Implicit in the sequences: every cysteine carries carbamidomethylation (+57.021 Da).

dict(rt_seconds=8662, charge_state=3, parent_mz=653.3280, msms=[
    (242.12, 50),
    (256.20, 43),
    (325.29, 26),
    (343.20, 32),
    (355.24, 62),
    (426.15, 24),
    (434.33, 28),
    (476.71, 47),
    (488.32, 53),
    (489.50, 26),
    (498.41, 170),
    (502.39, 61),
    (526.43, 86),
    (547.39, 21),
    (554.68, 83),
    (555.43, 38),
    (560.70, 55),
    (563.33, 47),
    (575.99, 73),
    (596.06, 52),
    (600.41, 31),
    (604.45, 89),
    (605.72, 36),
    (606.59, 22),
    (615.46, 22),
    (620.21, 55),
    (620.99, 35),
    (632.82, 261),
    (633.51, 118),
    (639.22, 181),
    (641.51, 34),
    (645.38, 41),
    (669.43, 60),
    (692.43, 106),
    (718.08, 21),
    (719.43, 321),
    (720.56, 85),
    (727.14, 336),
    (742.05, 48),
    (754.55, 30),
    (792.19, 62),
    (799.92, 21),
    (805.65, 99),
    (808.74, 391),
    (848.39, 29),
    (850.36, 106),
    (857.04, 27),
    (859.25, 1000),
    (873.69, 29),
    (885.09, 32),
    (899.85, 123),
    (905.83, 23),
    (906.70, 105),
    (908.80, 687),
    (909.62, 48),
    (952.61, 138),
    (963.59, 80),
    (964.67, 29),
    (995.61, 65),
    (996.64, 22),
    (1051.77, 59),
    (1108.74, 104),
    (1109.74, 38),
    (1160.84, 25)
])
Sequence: (carb)-VVTYDFARLMDGATEVK 0.80
Neutral mass: 1956.962 Da
Fragment assignments:
y15^2: 859.25
y16^2: 908.80
y14^2: 808.74
y13^2: 727.14
y7: 719.43
b8^2: 498.41
b16^2: 906.70
b9: 1108.74
y6: 604.45
y7 13C: 720.56
b9^2: 554.68
y9: 963.59
b8: 995.61
b4-18: 488.32
y11^2: 596.06
b13^2: 742.05
b9 13C: 1109.74
b3: 343.20
y9 13C: 964.67
b15^2: 857.04
b3-18: 325.29
b8 13C: 996.64
y5: 547.39

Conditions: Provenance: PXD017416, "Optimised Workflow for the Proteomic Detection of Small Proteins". Organism of origin: Bacillus subtilis subsp. subtilis str. 168. Experimental condition: strain: 168 trp+; material: cells; extract: Lys-C digest; method: LTQ Orbitrap Elite, CID. MS2 fragmentation method: CID. MS2 resolution: low (0.5 m/z tolerance).